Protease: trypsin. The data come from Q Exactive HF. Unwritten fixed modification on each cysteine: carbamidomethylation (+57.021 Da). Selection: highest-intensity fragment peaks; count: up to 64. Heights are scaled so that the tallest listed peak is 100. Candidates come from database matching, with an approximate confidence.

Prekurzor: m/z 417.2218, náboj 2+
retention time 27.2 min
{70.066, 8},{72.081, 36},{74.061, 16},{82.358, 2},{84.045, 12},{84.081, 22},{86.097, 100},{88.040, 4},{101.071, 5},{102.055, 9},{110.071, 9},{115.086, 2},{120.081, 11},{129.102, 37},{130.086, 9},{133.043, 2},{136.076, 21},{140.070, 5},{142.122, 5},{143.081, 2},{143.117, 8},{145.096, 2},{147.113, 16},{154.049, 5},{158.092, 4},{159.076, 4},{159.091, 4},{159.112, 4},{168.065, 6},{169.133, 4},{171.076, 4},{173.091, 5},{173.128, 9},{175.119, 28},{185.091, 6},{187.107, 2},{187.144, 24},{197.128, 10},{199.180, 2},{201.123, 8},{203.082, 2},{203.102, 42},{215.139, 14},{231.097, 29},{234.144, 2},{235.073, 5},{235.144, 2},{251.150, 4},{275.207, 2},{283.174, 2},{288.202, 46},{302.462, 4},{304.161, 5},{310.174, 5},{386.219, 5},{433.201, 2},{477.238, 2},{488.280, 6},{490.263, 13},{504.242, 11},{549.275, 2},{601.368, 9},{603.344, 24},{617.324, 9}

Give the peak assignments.
ion	m/z
a(1)	74.061
Imm-E-H2O	84.045
Imm-L/I	86.097
Imm-D	88.040
Imm-E	102.055
y(1)-NH3	158.092
int. IS-CO	173.128
y(1)	175.119
int. IS	201.123
a(2)	203.102
b(2)	231.097
y(2)	288.202
y(4)	490.263
y(5)	603.344

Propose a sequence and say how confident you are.
- TEISDIR - 85%

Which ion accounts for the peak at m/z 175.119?
The ion observed at m/z 175.119 is y(1). It represents the last residue (R), charge 1+.

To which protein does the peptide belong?
cAMP-dependent protein kinase type II regulatory subunit (A0A7M7QZ71), residues 426 to 432; the same sequence is also encoded elsewhere (other genes: 5).

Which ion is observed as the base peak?
The peak at m/z 86.097 is the ion Imm-L/I, which here means the immonium ion of leucine or isoleucine.